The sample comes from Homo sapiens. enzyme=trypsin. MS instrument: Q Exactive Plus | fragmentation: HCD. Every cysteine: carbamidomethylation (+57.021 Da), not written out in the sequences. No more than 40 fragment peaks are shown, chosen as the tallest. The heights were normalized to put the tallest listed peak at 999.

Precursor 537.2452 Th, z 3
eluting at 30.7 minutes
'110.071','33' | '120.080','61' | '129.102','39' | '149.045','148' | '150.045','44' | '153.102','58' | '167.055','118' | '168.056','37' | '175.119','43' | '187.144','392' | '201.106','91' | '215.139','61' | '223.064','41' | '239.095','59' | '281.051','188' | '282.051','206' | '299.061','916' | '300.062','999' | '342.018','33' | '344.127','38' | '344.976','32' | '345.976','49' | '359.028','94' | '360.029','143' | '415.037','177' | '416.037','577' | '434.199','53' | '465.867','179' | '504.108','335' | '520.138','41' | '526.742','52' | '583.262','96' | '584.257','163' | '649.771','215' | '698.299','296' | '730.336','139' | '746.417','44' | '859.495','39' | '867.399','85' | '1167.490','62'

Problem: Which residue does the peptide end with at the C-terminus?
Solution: That is arginine (R).

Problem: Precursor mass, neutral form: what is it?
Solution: Multiplying (m/z − 1.00728) by 3 gives a neutral mass of 1608.714 Da.

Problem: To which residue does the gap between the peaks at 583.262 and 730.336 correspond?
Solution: Difference 147.074, in line with phenylalanine (F) (residue mass 147.068).

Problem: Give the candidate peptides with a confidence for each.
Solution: TIPMDGQHFCFTR
Probability: 99%

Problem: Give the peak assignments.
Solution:
| m/z | ion |
|---|---|
| 110.07 | imm. H |
| 120.08 | imm. F |
| 175.12 | y1 |
| 187.14 | a2 |
| 215.14 | b2 |
| 344.13 | int. PMD |
| 434.20 | y6(2+) |
| 465.87 | y11(3+) |
| 526.74 | y8(2+) |
| 583.26 | y4 |
| 584.26 | y9(2+) |
| 649.77 | y10(2+) |
| 698.30 | y11(2+) |
| 730.34 | y5 |
| 867.40 | y6 |
| 1167.49 | y9 |